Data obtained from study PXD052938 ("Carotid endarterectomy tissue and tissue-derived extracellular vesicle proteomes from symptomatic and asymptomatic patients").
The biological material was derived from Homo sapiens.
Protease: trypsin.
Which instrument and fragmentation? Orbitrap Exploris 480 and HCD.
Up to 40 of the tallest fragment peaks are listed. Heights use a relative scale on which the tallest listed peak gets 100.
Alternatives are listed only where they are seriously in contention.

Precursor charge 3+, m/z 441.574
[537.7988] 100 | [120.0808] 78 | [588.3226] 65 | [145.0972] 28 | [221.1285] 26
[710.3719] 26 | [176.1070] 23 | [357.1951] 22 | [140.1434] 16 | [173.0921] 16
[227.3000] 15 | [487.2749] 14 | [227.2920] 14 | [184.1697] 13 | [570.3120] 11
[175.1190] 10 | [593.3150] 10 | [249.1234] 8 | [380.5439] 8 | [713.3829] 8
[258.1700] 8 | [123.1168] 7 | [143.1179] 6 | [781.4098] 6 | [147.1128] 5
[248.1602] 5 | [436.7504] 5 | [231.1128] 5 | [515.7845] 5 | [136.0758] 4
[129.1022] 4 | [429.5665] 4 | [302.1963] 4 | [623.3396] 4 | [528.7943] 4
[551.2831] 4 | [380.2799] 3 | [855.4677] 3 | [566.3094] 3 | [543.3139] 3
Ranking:
1) FTTTAEREIVR (confidence 99%)
Mods: none
Calculated mass: 1321.6990 Da
Intensity explained: 60%
Backbone bonds with an ion: 5 of 10
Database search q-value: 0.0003
Stretches of unproven order: A5-V10
Matched peaks: 120.08 [immonium F] | 145.10 [internal TA-28] | 173.09 [internal TA] | 175.12 [y1] | 221.13 [a2] | 231.11 [b2-18] | 249.12 [b2] | 436.75 [y7^2] | 487.27 [y8^2] | 528.79 [y9-18^2] | 537.80 [y9^2] | 588.32 [y10^2] | 855.47 [y7-17]